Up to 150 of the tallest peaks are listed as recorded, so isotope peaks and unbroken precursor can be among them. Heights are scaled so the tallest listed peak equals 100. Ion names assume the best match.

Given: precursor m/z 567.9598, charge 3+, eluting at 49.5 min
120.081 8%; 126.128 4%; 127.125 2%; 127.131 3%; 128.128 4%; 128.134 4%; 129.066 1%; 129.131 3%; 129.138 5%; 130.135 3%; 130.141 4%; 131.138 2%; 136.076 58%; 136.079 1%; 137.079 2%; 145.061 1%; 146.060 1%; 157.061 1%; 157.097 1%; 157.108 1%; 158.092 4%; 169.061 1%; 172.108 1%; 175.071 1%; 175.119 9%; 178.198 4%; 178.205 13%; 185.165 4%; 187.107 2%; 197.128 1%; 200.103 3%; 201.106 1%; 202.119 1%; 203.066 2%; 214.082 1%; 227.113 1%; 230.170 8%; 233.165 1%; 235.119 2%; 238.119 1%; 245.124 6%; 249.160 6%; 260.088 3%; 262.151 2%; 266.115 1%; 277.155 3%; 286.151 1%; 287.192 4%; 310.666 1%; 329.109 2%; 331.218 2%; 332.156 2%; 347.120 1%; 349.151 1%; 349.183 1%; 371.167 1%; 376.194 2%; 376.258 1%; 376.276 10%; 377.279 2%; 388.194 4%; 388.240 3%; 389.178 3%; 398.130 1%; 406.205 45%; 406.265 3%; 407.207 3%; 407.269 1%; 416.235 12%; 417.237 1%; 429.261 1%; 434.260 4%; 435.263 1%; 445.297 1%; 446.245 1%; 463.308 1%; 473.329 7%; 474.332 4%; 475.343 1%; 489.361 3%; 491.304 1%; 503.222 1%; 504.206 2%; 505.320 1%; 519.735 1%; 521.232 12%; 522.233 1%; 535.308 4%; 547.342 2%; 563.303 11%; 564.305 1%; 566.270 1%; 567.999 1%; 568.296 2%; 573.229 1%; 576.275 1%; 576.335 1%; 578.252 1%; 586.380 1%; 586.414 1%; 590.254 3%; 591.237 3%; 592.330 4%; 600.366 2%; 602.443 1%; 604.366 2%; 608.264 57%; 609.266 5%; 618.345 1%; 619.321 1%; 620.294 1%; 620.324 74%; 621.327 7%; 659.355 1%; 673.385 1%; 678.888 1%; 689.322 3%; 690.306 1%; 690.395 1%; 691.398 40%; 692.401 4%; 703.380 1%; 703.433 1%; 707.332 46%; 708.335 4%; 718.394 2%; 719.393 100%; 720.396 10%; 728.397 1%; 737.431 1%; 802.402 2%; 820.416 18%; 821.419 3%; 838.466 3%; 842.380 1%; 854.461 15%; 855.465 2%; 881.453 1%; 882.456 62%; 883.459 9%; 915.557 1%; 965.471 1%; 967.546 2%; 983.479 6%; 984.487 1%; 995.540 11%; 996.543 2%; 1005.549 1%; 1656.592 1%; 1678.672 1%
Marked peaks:
  175.119 y1 +R
  262.151 y2 +S
  349.183 y3 +S
  406.205 y4 +G
  521.232 y5 +D
  608.264 y6 +S
  707.332 y7 +V
  820.416 y8 +L
  983.479 y9 +Y
  287.192 b1 +[TMT6plex]-G
  416.235 b2 +E
  563.303 b3 +F
  620.324 b4 +G
  719.393 b5 +V
  882.456 b6 +Y
  995.540 b7 +L
  157.108 y1-H2O
  158.092 y1-NH3
  245.124 y2-NH3
  332.156 y3-NH3
  388.194 y4-H2O
  389.178 y4-NH3
  503.222 y5-H2O
  504.206 y5-NH3
  590.254 y6-H2O
  591.237 y6-NH3
  689.322 y7-H2O
  690.306 y7-NH3
  802.402 y8-H2O
  965.471 y9-H2O
  388.240 a2
  535.308 a3
  592.330 a4
  691.398 a5
  854.461 a6
  967.546 a7
  145.061 GS internal
  157.061 SS-H2O internal
  157.097 GV internal
  175.071 SS internal
  187.107 VS internal
  203.066 SD internal
  249.160 YL-CO internal
  260.088 SDG internal
  277.155 YL internal
  347.120 SDGS internal
  120.081 immonium F
  136.076 immonium Y
  230.170 whole tag
  126.128 tag reporter
  127.125 tag reporter
  127.131 tag reporter
  128.128 tag reporter
  128.134 tag reporter
  129.131 tag reporter
  129.138 tag reporter
  130.135 tag reporter
  130.141 tag reporter
  131.138 tag reporter
  137.079 immonium Y iso1
  407.207 y4 iso1
  417.237 b2 iso1
  522.233 y5 iso1
  564.305 b3 iso1
  609.266 y6 iso1
  621.327 b4 iso1
  692.401 a5 iso1
  708.335 y7 iso1
  720.396 b5 iso1
  821.419 y8 iso1
  855.465 a6 iso1
  883.459 b6 iso1
  984.487 y9 iso1
  996.543 b7 iso1
Best hit: [TMT6plex]-GEFGVYLVSDGSSR
Chance of being right: 99%
Mods: a TMT 6/10/11-plex tag on the N-terminus | Monoisotopic mass: 1700.8573 Da | Mass error: +0.2 ppm | Bond coverage: 13 of 13 | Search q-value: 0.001 | Source protein: NADH dehydrogenase [ubiquinone] iron-sulfur protein 2, mitochondrial (Ndufs2, Q91WD5) | Organism: Mus musculus | Precursor neutral mass: 1700.858 Da | Order taken from the database: none

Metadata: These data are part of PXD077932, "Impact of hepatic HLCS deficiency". Sample origin: Mus musculus. Conditions of this sample: run type: fraction series; material: liver; genotype: Hlcs floxed; time: 24 h fasted; tmt mix: eGFP-injected control and iCre-injected Hlcs liver knockout; fraction: 2. Protein digestion was performed with trypsin. Instrument: Orbitrap Fusion Lumos, HCD.